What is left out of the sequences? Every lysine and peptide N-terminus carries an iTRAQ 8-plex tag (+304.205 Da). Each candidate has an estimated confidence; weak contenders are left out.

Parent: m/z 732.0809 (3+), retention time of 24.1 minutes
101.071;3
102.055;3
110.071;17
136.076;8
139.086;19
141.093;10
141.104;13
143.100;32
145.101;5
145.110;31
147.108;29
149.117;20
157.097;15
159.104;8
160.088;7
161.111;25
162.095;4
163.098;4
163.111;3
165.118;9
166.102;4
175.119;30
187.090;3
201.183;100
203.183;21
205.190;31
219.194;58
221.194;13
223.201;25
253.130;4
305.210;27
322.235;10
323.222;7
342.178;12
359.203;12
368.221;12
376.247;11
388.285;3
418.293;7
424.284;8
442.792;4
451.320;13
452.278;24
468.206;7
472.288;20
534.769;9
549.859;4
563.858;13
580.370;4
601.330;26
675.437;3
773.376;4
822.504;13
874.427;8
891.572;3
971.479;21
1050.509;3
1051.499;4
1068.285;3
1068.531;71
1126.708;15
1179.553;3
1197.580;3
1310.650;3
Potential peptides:
1. FKLEPPTGDELPSR 0.99
PTMs: only the fixed ones | Precursor mass error: -2.1 ppm | Share of listed intensity explained: 35% | Bonds covered: 11 of 13 | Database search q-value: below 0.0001 | From protein: Aconitate hydratase, mitochondrial (A0A3Q1EXI7) | Location: 522-535 | Taxon: Acanthochromis polyacanthus | Precursor neutral mass: 2193.221 Da | Order taken from the database: G8-D9, P12-S13
Fragment assignments: 175.119 y1, 359.203 y3, 472.288 y4, 601.330 y5, 773.376 y7, 874.427 y8, 971.479 y9, 1068.531 y10, 534.769 y10²⁺, 1197.580 y11, 1310.650 y12, 452.278 b1, 442.792 b2²⁺, 1126.708 b4, 563.858 b4²⁺, 342.178 y3-NH3, 1050.509 y10-H2O, 1051.499 y10-NH3, 1179.553 y11-H2O, 424.284 a1, 468.206 internal PPTGD, 675.437 internal KLE, 102.055 imm(E), 305.210 cleaved tag

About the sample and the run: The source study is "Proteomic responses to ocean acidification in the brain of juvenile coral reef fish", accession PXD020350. The sample was prepared from Acanthochromis polyacanthus. Whole brain proteins from AllPrep flow-through, acetone precipitated, urea lysis, trypsin digestion, Sep-Pak desalting, iTRAQ 8-plex labelling of pooled samples, SCX fractionation into 15 fractions, nanoLC-MS/MS on Q Exactive HF, positive mode, top-10 HCD, three technical replicates. Sample conditions: material: whole brain; time: juvenile, 5 weeks old; extract: protein, tryptic peptides, SCX fractionated; mixed channels: control and elevated CO2 (short-term, long-term, inter-generational) for sensitive and tolerant parental phenotypes. Digestion was done with trypsin. Acquisition was done on Q Exactive HF.